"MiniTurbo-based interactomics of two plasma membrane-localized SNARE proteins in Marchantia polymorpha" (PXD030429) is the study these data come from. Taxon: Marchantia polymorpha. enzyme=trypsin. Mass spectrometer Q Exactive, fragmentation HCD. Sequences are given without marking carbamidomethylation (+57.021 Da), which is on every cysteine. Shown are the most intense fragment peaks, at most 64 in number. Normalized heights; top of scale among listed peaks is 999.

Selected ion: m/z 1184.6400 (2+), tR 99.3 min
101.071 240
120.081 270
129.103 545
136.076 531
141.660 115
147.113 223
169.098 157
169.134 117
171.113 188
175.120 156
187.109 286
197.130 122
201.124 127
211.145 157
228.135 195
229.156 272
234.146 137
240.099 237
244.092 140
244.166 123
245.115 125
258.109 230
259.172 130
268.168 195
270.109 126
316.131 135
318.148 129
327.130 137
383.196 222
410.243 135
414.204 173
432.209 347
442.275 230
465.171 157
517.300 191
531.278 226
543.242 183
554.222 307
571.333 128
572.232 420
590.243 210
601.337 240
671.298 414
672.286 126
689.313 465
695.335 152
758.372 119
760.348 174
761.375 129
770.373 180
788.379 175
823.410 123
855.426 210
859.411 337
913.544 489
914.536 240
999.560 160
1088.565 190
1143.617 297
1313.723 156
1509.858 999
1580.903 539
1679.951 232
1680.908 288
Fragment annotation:
147.113 y_1+ +K
234.146 y_2+ +S
913.544 y_8+
1143.617 y_10+ +TE
1313.723 y_12+ +AV
1509.858 y_14+ +PV
1580.903 y_15+ +A
1679.951 y_16+ +V
258.109 b_2+ +EQ
590.243 b_6+
689.313 b_7+ +V
788.379 b_8+ +V
859.411 b_9+ +A
129.103 y_1-H2O+
240.099 b_2-H2O+
327.130 b_3-H2O+
572.232 b_6-H2O+
671.298 b_7-H2O+
672.286 b_7-NH3+
770.373 b_8-H2O+
169.098 internal-AP
169.134 internal-PV-CO
171.113 internal-AV
197.130 internal-PV
201.124 internal-VT
228.135 internal-VQ
268.168 internal-VAP
101.071 Q immonium
Proposed sequence: EQSSSAVVAPVAVTEPVQELLSK
Probability: 0.90
Modifications: none; Chemical formula: C103H174N26O37; Error: +5.1 ppm; Species: Marchantia polymorpha; Measured neutral mass: 2367.265 Da